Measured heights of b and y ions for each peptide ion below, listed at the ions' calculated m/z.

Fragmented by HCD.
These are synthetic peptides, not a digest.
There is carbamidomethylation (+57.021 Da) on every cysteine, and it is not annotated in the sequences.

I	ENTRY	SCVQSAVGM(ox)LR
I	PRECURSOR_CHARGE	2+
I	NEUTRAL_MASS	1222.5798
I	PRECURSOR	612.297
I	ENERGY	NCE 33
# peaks
* mz 175.119 intensity 288 <y1>
* mz 288.203 intensity 114 <y2>
* mz 435.238 intensity 42 <y3>
* mz 492.260 intensity 506 <y4>
* mz 591.328 intensity 396 <y5>
* mz 662.365 intensity 374 <y6>
* mz 749.397 intensity 999 <y7>
* mz 877.456 intensity 867 <y8>
* mz 976.524 intensity 474 <y9>
//

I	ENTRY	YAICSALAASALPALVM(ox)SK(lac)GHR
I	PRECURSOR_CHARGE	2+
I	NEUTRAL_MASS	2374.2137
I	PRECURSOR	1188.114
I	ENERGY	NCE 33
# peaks
* mz 175.119 intensity 273 <y1>
* mz 235.108 intensity 285 <b2>
* mz 803.383 intensity 126 <y6>
* mz 1183.625 intensity 999 <y10>
* mz 1296.709 intensity 147 <y11>
* mz 1367.746 intensity 249 <y12>
* mz 1454.778 intensity 345 <y13>
* mz 1525.816 intensity 560 <y14>
* mz 1596.853 intensity 313 <y15>
//

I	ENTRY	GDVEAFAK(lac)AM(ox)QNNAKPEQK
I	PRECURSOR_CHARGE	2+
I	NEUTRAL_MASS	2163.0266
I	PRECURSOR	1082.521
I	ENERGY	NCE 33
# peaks
* mz 272.124 intensity 160 <b3>
* mz 275.171 intensity 266 <y2>
* mz 401.167 intensity 155 <b4>
* mz 472.204 intensity 266 <b5>
* mz 501.267 intensity 999 <y4>
* mz 619.272 intensity 140 <b6>
* mz 629.362 intensity 197 <y5>
* mz 690.309 intensity 113 <b7>
* mz 737.870 intensity 70 <y12 2+>
* mz 814.442 intensity 61 <y7>
* mz 928.485 intensity 75 <y8>
* mz 1056.543 intensity 77 <y9>
* mz 1203.579 intensity 130 <y10>
* mz 1274.616 intensity 314 <y11>
* mz 1474.732 intensity 182 <y12>
* mz 1545.769 intensity 139 <y13>
//

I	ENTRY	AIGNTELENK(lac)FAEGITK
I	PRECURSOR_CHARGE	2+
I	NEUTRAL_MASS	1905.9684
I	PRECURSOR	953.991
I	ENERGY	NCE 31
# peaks
* mz 147.113 intensity 391 <y1>
* mz 185.128 intensity 831 <b2>
* mz 242.150 intensity 211 <b3>
* mz 248.160 intensity 984 <y2>
* mz 356.193 intensity 325 <b4>
* mz 361.245 intensity 34 <y3>
* mz 418.266 intensity 999 <y4>
* mz 457.241 intensity 218 <b5>
* mz 483.269 intensity 13 <y8 2+>
* mz 540.290 intensity 165 <y9 2+>
* mz 547.309 intensity 420 <y5>
* mz 586.283 intensity 242 <b6>
* mz 604.812 intensity 72 <y10 2+>
* mz 618.346 intensity 622 <y6>
* mz 645.322 intensity 149 <b11 2+>
* mz 699.367 intensity 84 <b7>
* mz 765.414 intensity 635 <y7>
* mz 776.399 intensity 23 <y13 2+>
* mz 828.410 intensity 116 <b8>
* mz 830.415 intensity 35 <b15 2+>
* mz 861.931 intensity 28 <y15 2+>
* mz 942.453 intensity 57 <b9>
* mz 965.530 intensity 405 <y8>
* mz 1079.573 intensity 888 <y9>
* mz 1142.569 intensity 42 <b10>
* mz 1208.616 intensity 652 <y10>
* mz 1321.700 intensity 587 <y11>
* mz 1360.674 intensity 275 <b12>
* mz 1450.742 intensity 280 <y12>
* mz 1551.790 intensity 138 <y13>
* mz 1722.854 intensity 53 <y15>
//

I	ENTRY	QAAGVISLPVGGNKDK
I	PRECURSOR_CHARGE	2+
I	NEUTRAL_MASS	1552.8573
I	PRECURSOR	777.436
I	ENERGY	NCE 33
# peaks
* mz 147.113 intensity 440 <y1>
* mz 200.103 intensity 172 <b2>
* mz 262.140 intensity 74 <y2>
* mz 328.162 intensity 232 <b4>
* mz 613.859 intensity 213 <y12 2+>
* mz 627.346 intensity 30 <b7>
* mz 677.888 intensity 102 <y14 2+>
* mz 993.573 intensity 34 <b11>
* mz 1226.710 intensity 999 <y12>
* mz 1292.732 intensity 152 <b14>
* mz 1354.769 intensity 59 <y14>
* mz 1407.759 intensity 74 <b15>
//

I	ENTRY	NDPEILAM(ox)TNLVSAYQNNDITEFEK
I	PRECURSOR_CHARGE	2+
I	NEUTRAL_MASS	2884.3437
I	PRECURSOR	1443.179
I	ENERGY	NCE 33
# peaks
* mz 423.224 intensity 555 <y3>
* mz 456.173 intensity 739 <b4>
* mz 569.257 intensity 551 <b5>
* mz 653.314 intensity 999 <y5>
* mz 753.378 intensity 312 <b7>
* mz 1558.702 intensity 459 <y13>
//

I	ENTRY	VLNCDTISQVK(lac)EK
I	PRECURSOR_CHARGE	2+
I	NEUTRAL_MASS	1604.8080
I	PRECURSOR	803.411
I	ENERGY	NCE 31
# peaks
* mz 147.113 intensity 330 <y1>
* mz 213.160 intensity 379 <b2>
* mz 276.155 intensity 334 <y2>
* mz 327.203 intensity 214 <b3>
* mz 476.271 intensity 575 <y3>
* mz 575.340 intensity 399 <y4>
* mz 640.314 intensity 38 <y10 2+>
* mz 665.837 intensity 52 <b11 2+>
* mz 703.398 intensity 64 <y5>
* mz 753.877 intensity 20 <y12 2+>
* mz 790.430 intensity 999 <y6>
* mz 903.424 intensity 18 <b8>
* mz 903.515 intensity 211 <y7>
* mz 1004.562 intensity 340 <y8>
* mz 1119.589 intensity 320 <y9>
//

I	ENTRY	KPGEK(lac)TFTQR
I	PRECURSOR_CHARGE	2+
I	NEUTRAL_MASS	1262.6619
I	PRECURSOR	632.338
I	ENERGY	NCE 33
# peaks
* mz 175.119 intensity 98 <y1>
* mz 226.155 intensity 134 <b2>
* mz 283.176 intensity 11 <b3>
* mz 303.178 intensity 26 <y2>
* mz 404.225 intensity 51 <y3>
* mz 412.219 intensity 21 <b4>
* mz 426.732 intensity 11 <y6 2+>
* mz 481.253 intensity 4 <b8 2+>
* mz 491.254 intensity 5 <y7 2+>
* mz 519.764 intensity 7 <y8 2+>
* mz 545.282 intensity 2 <b9 2+>
* mz 551.294 intensity 82 <y4>
* mz 568.291 intensity 999 <y9 2+>
* mz 612.335 intensity 23 <b5>
* mz 652.341 intensity 185 <y5>
* mz 713.383 intensity 16 <b6>
* mz 852.457 intensity 173 <y6>
* mz 860.451 intensity 22 <b7>
* mz 961.499 intensity 21 <b8>
* mz 981.500 intensity 128 <y7>
* mz 1038.521 intensity 556 <y8>
* mz 1089.557 intensity 24 <b9>
* mz 1135.574 intensity 808 <y9>
//

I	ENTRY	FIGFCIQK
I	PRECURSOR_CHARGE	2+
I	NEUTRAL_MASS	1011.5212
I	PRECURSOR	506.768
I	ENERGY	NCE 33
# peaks
* mz 147.113 intensity 156 <y1>
* mz 261.160 intensity 209 <b2>
* mz 275.171 intensity 162 <y2>
* mz 318.181 intensity 60 <b3>
* mz 388.255 intensity 152 <y3>
* mz 548.286 intensity 135 <y4>
* mz 695.354 intensity 92 <y5>
* mz 752.376 intensity 999 <y6>
* mz 865.460 intensity 82 <y7>
//

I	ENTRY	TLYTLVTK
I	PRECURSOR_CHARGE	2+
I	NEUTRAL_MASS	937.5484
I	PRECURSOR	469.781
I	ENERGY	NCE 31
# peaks
* mz 147.113 intensity 260 <y1>
* mz 215.139 intensity 559 <b2>
* mz 248.160 intensity 234 <y2>
* mz 347.229 intensity 166 <y3>
* mz 362.716 intensity 3 <y6 2+>
* mz 378.202 intensity 164 <b3>
* mz 419.258 intensity 15 <y7 2+>
* mz 460.313 intensity 82 <y4>
* mz 479.250 intensity 42 <b4>
* mz 561.361 intensity 203 <y5>
* mz 592.334 intensity 11 <b5>
* mz 691.403 intensity 2 <b6>
* mz 724.424 intensity 999 <y6>
* mz 837.508 intensity 58 <y7>
//

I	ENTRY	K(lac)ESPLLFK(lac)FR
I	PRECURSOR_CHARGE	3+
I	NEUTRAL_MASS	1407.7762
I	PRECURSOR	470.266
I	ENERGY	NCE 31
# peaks
* mz 175.119 intensity 159 <y1>
* mz 322.187 intensity 205 <y2>
* mz 330.166 intensity 124 <b2>
* mz 335.190 intensity 120 <y4 2+>
* mz 391.732 intensity 18 <y5 2+>
* mz 417.198 intensity 197 <b3>
* mz 444.247 intensity 7 <b7 2+>
* mz 514.251 intensity 53 <b4>
* mz 522.303 intensity 475 <y3>
* mz 627.335 intensity 235 <b5>
* mz 669.372 intensity 999 <y4>
* mz 740.419 intensity 109 <b6>
* mz 782.456 intensity 195 <y5>
* mz 895.540 intensity 10 <y6>
//